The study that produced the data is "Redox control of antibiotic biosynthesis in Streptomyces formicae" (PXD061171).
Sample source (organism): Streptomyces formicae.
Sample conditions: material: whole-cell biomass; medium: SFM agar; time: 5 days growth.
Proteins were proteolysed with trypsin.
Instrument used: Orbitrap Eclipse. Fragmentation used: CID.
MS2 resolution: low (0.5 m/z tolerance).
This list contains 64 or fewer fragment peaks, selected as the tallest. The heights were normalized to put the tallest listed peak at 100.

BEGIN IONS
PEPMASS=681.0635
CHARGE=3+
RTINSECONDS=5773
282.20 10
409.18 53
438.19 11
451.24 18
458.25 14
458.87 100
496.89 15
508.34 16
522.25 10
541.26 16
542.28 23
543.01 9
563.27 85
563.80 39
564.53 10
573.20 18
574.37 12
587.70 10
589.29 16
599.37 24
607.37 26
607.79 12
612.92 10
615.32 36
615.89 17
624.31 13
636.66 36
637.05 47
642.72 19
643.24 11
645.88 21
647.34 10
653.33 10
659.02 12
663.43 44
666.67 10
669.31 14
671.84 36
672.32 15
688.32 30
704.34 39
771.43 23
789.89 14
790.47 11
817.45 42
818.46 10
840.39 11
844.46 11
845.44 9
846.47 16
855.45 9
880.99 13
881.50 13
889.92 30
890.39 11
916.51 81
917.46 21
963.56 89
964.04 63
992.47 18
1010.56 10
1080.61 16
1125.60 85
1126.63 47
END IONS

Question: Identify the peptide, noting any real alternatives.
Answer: (+304.21)-AAAEGLVPALRPGALSFP
How sure: 0.99
Next best: none

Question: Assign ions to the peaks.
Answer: y(7) at 688.32 | y(8) at 844.46 | y(11) at 1125.60 | y(11)^2 at 563.27 | y(12)^2 at 612.92 | y(13)^2 at 669.31 | b(4) at 647.34 | b(5) at 704.34 | b(6) at 817.45 | b(7) at 916.51 | b(7)^2 at 458.87 | b(9)^2 at 543.01 | b(10)^2 at 599.37 | b(14)^2 at 789.89 | b(15)^2 at 846.47 | b(16)^2 at 889.92 | b(17)^2 at 963.56 | y(10)-H2O at 1010.56 | b(16)-H2O^2 at 880.99 | b(6) 13C at 818.46 | b(7) 13C at 917.46 | y(11) 13C at 1126.63

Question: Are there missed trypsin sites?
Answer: Zero.

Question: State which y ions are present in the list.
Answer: y7, y8, y11, y12 and y13.